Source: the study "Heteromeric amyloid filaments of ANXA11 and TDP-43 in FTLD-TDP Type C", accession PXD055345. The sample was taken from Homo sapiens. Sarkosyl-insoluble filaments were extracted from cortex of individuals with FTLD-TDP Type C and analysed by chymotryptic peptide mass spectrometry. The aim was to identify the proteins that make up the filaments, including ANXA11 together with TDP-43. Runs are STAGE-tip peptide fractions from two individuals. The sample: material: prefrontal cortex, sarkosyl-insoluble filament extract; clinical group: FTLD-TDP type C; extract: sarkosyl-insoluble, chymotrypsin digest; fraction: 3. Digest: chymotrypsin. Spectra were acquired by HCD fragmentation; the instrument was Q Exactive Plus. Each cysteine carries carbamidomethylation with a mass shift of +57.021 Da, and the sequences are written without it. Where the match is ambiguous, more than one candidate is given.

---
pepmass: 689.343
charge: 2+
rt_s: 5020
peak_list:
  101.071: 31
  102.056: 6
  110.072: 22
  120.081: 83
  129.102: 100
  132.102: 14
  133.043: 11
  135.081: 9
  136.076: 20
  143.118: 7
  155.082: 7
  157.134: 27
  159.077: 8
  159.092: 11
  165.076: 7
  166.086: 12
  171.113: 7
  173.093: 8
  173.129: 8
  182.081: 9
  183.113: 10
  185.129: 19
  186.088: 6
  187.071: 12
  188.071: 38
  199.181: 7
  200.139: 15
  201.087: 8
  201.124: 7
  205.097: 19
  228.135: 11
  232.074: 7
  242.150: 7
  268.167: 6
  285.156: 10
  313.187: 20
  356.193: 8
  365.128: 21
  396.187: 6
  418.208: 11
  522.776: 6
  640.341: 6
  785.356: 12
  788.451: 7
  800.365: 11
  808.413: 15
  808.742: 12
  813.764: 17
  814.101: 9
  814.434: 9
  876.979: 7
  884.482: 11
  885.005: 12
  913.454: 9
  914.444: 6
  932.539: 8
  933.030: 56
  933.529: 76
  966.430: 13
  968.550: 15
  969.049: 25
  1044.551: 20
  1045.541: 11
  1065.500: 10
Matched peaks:
  182.081 y(1) +Y
  418.208 y(3) +HV
  966.430 y(8)
  1065.500 y(9) +V
  185.129 b(2) +AL
  313.187 b(3) +Q
  157.134 a(2)
  101.071 imm Q
  110.072 imm H
  120.081 imm F
  136.076 imm Y
Best candidate: ALQVNDAFTHVY - 90%
Modified residues: none
Chemical formula: C63H92N16O19
Protein: WD repeat-containing protein 48 (WDR48, Q8TAF3)
Position in protein: 257-268
Organism: Homo sapiens